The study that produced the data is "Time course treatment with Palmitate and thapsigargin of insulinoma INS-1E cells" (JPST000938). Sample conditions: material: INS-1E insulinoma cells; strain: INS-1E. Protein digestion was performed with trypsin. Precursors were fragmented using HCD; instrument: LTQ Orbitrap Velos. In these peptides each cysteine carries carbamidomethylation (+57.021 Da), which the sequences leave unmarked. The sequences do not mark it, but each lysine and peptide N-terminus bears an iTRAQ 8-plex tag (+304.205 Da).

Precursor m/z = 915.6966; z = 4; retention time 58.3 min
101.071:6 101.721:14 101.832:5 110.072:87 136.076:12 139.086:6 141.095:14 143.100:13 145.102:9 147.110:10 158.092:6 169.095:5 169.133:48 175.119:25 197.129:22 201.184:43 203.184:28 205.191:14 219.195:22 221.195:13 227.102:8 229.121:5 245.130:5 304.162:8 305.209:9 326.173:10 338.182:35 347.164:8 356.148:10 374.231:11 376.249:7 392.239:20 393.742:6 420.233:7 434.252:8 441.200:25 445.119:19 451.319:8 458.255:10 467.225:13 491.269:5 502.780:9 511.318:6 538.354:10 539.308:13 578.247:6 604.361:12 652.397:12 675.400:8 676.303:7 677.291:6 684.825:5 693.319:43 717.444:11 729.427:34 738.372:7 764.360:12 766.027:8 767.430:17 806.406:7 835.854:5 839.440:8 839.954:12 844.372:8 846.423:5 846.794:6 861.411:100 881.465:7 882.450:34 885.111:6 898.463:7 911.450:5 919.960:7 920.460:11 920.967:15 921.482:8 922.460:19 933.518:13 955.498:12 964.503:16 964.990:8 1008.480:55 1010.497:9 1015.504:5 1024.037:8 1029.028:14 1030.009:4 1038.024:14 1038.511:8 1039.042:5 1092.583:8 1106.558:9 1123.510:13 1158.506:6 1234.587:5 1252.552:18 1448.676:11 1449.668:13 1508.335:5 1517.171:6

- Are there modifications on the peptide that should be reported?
  Modifications to report: none.

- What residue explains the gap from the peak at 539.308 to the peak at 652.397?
  Here the gap is 113.089, a match for leucine or isoleucine (L/I) with its residue mass of 113.084.

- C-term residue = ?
  Arginine (R)

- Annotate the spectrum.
  175.119 y_1+ +R; 338.182 y_2+ +Y; 467.225 y_3+ +E; 693.319 y_5+ +PE; 347.164 y_5++; 764.360 y_6+ +A; 861.411 y_7+ +P; 1008.480 y_8+ +F; 1123.510 y_9+ +D; 1252.552 y_10+ +E; 676.303 y_11++ +V; 1448.676 y_12+ +P; 392.239 b_1+ +S; 539.308 b_2+ +F; 652.397 b_3+ +L; 767.430 b_4+ +D; 882.450 b_5+ +D; 839.440 b_9++; 920.967 b_10++ +Y; 964.503 b_11++ +S; 1038.024 b_12++ +F; 1106.558 b_13++ +H; 846.423 b_16+++ +PVE; 158.092 y_1-NH3+; 578.247 y_4-H2O+; 844.372 y_7-NH3+; 955.498 b_11-H2O++; 1029.028 b_12-H2O++; 511.318 a_2+; 911.450 parent-NH3++++; 169.095 int(PA); 169.133 int(PV-CO); 197.129 int(PV); 227.102 int(PE); 229.121 int(LD); 245.130 int(FP); 326.173 int(PVE); 356.148 int(PEE); 441.200 int(PVED); 110.072 H immonium; 136.076 Y immonium; 305.209 intact tag; 839.954 b_9++ 13C; 921.482 b_10++ 13C; 964.990 b_11++ 13C; 1038.511 b_12++ 13C; 1449.668 y_12+ 13C

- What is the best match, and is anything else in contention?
  1. SFLDDFESKYSFHPVEDFPAPEEYR, high, 99%